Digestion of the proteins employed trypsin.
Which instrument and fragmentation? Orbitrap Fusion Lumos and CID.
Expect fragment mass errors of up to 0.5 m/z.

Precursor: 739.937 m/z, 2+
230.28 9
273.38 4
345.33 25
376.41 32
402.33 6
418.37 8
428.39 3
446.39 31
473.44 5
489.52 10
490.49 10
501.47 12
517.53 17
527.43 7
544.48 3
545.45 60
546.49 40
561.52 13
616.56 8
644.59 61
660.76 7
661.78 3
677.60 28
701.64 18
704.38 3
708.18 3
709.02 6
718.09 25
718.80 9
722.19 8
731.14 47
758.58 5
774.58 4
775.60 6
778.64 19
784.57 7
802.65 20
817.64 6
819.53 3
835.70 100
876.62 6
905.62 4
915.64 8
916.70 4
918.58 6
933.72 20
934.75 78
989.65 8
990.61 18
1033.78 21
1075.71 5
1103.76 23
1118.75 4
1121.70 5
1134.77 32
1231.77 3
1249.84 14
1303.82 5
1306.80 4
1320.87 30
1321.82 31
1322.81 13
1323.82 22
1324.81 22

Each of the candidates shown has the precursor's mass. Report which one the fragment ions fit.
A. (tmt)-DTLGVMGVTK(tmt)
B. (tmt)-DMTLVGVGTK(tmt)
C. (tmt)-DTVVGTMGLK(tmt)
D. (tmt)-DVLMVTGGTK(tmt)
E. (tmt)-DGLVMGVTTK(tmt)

(tmt)-DTVVGTMGLK(tmt) (C).

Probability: 99%
Annotated peaks:
y6 835.70
y7 934.75
b4 644.59
b3 545.45
precursor-H2O++ 731.14
y9 1134.77
y1 376.41
b2 446.39
y4 677.60
b1 345.33
b9 1103.76
y8 1033.78
b6 802.65
b7 933.72
y5 778.64
b8 990.61
b5 701.64
a3 or y8++ 517.53
y2 489.52
a2 418.37
b7-H2O 915.64
a4 616.56
b3-H2O 527.43
b6-H2O 784.57
y6-H2O 817.64
a9 1075.71
a6 774.58
a7 905.62
b2-H2O 428.39